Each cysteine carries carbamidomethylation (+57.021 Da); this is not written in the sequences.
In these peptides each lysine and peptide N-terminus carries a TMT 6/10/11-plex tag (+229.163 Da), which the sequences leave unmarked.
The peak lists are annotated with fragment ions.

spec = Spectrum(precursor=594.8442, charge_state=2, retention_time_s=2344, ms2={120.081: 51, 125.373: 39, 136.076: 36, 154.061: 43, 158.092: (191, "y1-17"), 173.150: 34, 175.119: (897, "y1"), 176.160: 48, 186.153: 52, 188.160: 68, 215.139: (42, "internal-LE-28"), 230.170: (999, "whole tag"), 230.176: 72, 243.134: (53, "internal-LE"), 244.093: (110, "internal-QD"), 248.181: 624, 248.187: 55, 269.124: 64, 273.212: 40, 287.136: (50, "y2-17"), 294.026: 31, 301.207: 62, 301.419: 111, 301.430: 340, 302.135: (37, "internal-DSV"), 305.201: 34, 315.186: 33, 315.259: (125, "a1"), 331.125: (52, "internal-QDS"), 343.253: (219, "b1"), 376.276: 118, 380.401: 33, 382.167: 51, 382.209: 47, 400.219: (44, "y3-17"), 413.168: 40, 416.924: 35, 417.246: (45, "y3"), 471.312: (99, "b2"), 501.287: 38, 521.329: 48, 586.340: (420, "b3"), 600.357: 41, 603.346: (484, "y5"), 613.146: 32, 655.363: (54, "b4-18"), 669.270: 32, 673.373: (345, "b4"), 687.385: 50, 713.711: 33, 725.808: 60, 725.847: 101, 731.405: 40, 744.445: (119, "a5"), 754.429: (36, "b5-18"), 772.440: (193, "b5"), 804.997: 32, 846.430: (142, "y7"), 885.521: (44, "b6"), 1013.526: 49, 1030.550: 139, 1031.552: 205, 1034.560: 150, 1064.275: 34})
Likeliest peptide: LQDSVLER
Match confidence: high
Also possible: none close
Theoretical neutral mass: 1187.6713 Da | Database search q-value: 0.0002 | Source protein: Golgi phosphoprotein 3-like (Golph3l, Q8R088) | Position in protein: 203-210

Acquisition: The analysed material came from Mus musculus. Experimental condition: run type: fraction series; material: hippocampus; time: 12 months of age; extract: RIPA-insoluble fraction (8 M urea, 2% SDS); tmt mix: wild type and N40K transgenic; fraction: 35. Proteolysis: trypsin. Fragmentation by HCD; spectra measured on Q Exactive HF.